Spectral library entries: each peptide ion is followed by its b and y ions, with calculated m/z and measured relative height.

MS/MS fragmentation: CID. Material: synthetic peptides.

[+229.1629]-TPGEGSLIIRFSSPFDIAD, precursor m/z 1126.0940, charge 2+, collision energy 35
331.218 2 b1
485.292 1 b3
580.261 2 y5
614.335 3 b4
627.374 1 b10^2
671.356 2 b5
677.314 2 y6
700.909 2 b11^2
744.425 2 b12^2
758.388 2 b6
787.941 4 b13^2
790.920 2 y14^2
819.430 4 y15^2
836.467 2 b14^2
851.378 4 y8
871.472 7 b7
883.952 1 y16^2
910.001 3 b15^2
912.462 8 y17^2
967.515 100 b16^2
984.556 7 b8
998.447 5 y9
1024.057 21 b17^2
1059.575 38 b18^2
1097.640 48 b9
1154.548 4 y10
1253.741 3 b10
1267.632 3 y11
1380.716 2 y12
1400.810 2 b11
1487.842 1 b12
1493.800 2 y13
1574.874 3 b13
1637.853 5 y15
1766.896 1 y16
1920.970 9 y18

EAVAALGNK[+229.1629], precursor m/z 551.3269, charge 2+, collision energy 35
201.087 9 b2
300.155 12 b3
330.716 6 y4^2
366.234 3 y5^2
371.193 12 b4
376.276 97 y1
401.753 23 y6^2
442.230 49 b5
451.287 30 y7^2
486.806 24 y8^2
490.319 67 y2
547.340 26 y3
555.314 4 b6
612.335 40 b7
660.424 100 y4
726.378 20 b8
731.461 47 y5
802.498 33 y6
901.567 1 y7

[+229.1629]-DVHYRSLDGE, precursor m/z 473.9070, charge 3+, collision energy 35
148.060 4 y1
205.082 6 y2
291.166 19 b3^2
320.109 2 y3
345.197 71 b1
372.698 2 b4^2
420.198 1 y7^2
444.266 15 b2
450.748 10 b5^2
488.728 8 y8^2
494.264 2 b6^2
520.225 3 y5
538.262 100 y9^2
550.806 21 b7^2
581.324 5 b3
608.320 71 b8^2
636.830 91 b9^2
676.326 6 y6
839.389 17 y7

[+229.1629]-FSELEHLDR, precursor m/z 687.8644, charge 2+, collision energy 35
290.146 2 y2
335.169 2 y5^2
377.239 22 b1
403.230 4 y3
464.271 10 b2
486.753 48 b6^2
499.749 2 y8^2
540.289 89 y4
543.295 9 b7^2
593.313 46 b3
600.809 63 b8^2
669.331 13 y5
706.397 20 b4
782.416 33 y6
835.440 100 b5
911.458 8 y7
972.499 15 b6
998.490 28 y8
1085.583 9 b7
1200.610 73 b8

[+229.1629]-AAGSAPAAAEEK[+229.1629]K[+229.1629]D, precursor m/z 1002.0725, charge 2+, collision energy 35
301.207 8 b1
372.244 14 b2
429.266 15 b3
491.303 4 y2
516.298 46 b4
587.335 58 b5
624.864 2 y7^2
660.382 1 y8^2
684.388 3 b6
708.909 34 y9^2
744.427 15 y10^2
755.425 23 b7
756.925 10 b12^2
787.943 7 y11^2
816.454 13 y12^2
826.462 18 b8
848.561 32 y3
851.972 17 y13^2
897.499 14 b9
935.554 100 b13^2
977.603 26 y4
1026.542 16 b10
1106.646 13 y5
1155.584 16 b11
1177.683 18 y6
1248.720 16 y7
1319.757 5 y8
1416.810 70 y9
1487.847 6 y10
1512.842 4 b12
1574.879 5 y11
1631.901 12 y12
1702.938 7 y13

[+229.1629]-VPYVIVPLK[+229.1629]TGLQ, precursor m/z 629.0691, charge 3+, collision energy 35
260.160 3 y2
317.182 3 y3
418.230 20 y4
444.789 3 y6^2
493.316 76 y7^2
542.850 30 y8^2
589.355 3 b3
599.392 4 y9^2
688.423 33 b4
734.489 87 b9^2
775.488 6 y5
785.013 32 b10^2
801.507 44 b5
813.523 29 b11^2
870.065 100 b12^2
888.572 2 y6
900.576 45 b6
985.624 66 y7
1084.693 2 y8

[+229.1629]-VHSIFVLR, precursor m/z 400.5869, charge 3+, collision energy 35
175.119 3 y1
233.652 16 b2^2
267.674 17 y4^2
277.168 30 b3^2
288.203 7 y2
324.216 32 y5^2
329.239 6 b1
333.710 26 b4^2
367.732 3 y6^2
387.271 16 y3
407.245 4 b5^2
456.779 3 b6^2
466.298 26 b2
534.340 100 y4
553.330 14 b3
647.424 9 y5
666.414 3 b4
734.456 5 y6

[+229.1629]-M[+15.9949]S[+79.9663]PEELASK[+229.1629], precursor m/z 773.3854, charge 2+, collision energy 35
376.276 6 y1
377.206 5 b1
463.308 8 y2
534.345 8 y3
544.204 10 b2
585.286 2 y8^2
647.429 14 y4
776.472 2 y5
899.342 5 b5
905.514 1 y6
1002.567 100 y7
1012.426 5 b6
1083.463 4 b7
1169.565 2 y8
1170.495 1 b8

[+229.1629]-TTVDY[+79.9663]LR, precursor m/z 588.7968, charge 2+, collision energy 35
175.119 7 y1
288.203 2 y2
331.218 10 b1
432.266 9 b2
531.334 97 b3
646.361 100 b4
745.328 12 y5
846.376 19 y6
889.391 19 b5
1002.475 23 b6